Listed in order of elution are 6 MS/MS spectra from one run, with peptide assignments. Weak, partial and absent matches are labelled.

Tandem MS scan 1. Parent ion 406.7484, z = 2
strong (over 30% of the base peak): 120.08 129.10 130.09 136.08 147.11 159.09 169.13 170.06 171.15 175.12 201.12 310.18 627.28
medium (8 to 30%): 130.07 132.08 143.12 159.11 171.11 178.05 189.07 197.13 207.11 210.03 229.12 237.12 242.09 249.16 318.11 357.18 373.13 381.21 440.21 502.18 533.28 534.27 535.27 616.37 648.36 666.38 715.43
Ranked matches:
1. PVQDLIK, probability 60%
Fragment ions: 129.10 -> y1-H2O | 147.11 -> y1 | 130.09 -> y1-NH3 | 169.13 -> a2 | 715.43 -> y6 | 616.37 -> y5 | 440.21 -> b4 | 666.38 -> b6 | 197.13 -> b2 | 357.18 -> internal QDL

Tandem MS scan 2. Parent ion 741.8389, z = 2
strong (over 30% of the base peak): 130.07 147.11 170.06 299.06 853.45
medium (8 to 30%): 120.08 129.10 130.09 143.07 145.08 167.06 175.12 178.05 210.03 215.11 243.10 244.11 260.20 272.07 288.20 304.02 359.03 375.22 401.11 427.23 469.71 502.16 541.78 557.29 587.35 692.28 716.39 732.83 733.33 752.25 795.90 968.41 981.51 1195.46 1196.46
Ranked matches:
1. C[+39.9949]GAETQHEGLELR, probability 70%
Fragment ions: 853.45 -> y7 | 587.35 -> y5 | 288.20 -> y2 | 716.39 -> y6 | 175.12 -> y1 | 733.33 -> prec-NH3(2+) | 732.83 -> prec-H2O(2+) | 272.07 -> b3 | 427.23 -> y7(2+) | 1196.46 -> b11 iso1 | 541.78 -> y9(2+) | 502.16 -> b5 | 401.11 -> b4 | 1195.46 -> b11 | 981.51 -> y8

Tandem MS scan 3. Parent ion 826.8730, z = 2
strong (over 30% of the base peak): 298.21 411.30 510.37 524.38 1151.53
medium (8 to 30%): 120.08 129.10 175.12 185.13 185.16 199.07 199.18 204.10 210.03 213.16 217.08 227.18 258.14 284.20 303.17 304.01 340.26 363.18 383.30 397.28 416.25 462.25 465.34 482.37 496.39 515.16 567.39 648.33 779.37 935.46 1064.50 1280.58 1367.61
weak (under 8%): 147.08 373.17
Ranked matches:
1. N[+0.9840]GLSESEGVMWVGMR, probability 95%
Species: Homo sapiens
Fragment ions: 1151.53 -> y10 | 935.46 -> y8 | 779.37 -> y6 | 363.18 -> y3 | 648.33 -> y5 | 1367.61 -> y12 | 1064.50 -> y9 | 462.25 -> y4 | 1280.58 -> y11 | 175.12 -> y1 | 258.14 -> a3 | 373.17 -> b4

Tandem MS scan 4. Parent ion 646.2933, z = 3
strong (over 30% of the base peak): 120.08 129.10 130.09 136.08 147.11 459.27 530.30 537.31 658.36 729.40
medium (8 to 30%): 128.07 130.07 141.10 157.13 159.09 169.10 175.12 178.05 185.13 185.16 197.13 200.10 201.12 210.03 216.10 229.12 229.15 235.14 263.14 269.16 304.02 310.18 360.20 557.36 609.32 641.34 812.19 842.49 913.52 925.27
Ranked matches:
1. NEEDAAELVALAQAVNAR + an iron(III) ion in place of three protons (+52.911 Da) (site open), probability 90%
Species: Homo sapiens
Fragment ions: 658.36 -> y6 | 530.30 -> y5 | 729.40 -> y7 | 459.27 -> y4 | 812.19 -> b7 | 925.27 -> b8 | 842.49 -> y8 | 175.12 -> y1 | 913.52 -> y9 | 360.20 -> y3 | 641.34 -> y6-NH3 | 216.10 -> a2

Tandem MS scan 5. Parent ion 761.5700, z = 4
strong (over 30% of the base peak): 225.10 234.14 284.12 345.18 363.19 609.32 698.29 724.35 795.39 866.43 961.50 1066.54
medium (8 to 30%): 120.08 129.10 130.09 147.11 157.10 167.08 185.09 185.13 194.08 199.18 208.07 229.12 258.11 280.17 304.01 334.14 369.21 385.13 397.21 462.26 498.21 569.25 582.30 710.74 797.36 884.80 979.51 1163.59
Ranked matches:
1. SHC[+57.0215]IAEVENDEM[+15.9949]PADLPSLAADFVESK with an iron(III) ion in place of three protons (+52.911 Da) (unlocalised), probability 90%
Species: Homo sapiens
Fragment ions: 795.39 -> y7 | 866.43 -> y8 | 724.35 -> y6 | 225.10 -> b2 | 609.32 -> y5 | 234.14 -> y2 | 698.29 -> b6 | 284.12 -> internal PAD | 363.19 -> y3 | 961.50 -> y9-H2O | 345.18 -> y3-H2O | 1066.54 -> y10 | 1163.59 -> y11 | 979.51 -> y9 | 797.36 -> b7 | 120.08 -> immonium F | 385.13 -> b3 | 569.25 -> b5 | 462.26 -> y4 | 582.30 -> y11(2+) | 147.11 -> y1 | 498.21 -> b4 | 167.08 -> internal PS-H2O | 185.09 -> internal PS | 129.10 -> y1-H2O | 369.21 -> internal PSLA | 397.21 -> internal PADL | 229.12 -> internal EV | 157.10 -> internal PS-CO | 185.13 -> internal IA | 334.14 -> internal ADF | 258.11 -> internal AAD | 130.09 -> y1-NH3

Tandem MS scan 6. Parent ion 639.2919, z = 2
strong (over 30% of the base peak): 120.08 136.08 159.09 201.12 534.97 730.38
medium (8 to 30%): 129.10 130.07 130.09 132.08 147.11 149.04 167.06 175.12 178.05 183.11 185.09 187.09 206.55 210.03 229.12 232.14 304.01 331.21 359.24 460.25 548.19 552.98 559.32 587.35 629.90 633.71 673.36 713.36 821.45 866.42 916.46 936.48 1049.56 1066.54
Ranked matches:
1. C[+39.9949]AFWGNVEVGR, probability 70%
Fragment ions: 120.08 -> immonium F | 159.09 -> immonium W | 730.38 -> y7 | 201.12 -> internal VE-CO | 460.25 -> y4 | 175.12 -> y1 | 548.19 -> b4 | 673.36 -> y6 | 229.12 -> internal VE | 331.21 -> y3 | 232.14 -> y2 | 916.46 -> y8 | 559.32 -> y5 | 713.36 -> y7-NH3

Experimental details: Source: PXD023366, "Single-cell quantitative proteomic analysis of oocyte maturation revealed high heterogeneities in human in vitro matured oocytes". The specimen is from Homo sapiens. Single-cell label-free proteomics compared human oocytes at the germinal vesicle (immature) stage with metaphase II oocytes matured in vitro or in vivo, to describe protein changes during maturation and heterogeneity of in vitro matured oocytes. Several oocytes were often taken from the same donor. Conditions of this sample: material: oocyte (single cell); time: metaphase II; treatment: in vitro maturation. Digestion: trypsin. Tandem mass spectra were obtained on Q Exactive HF by means of HCD fragmentation.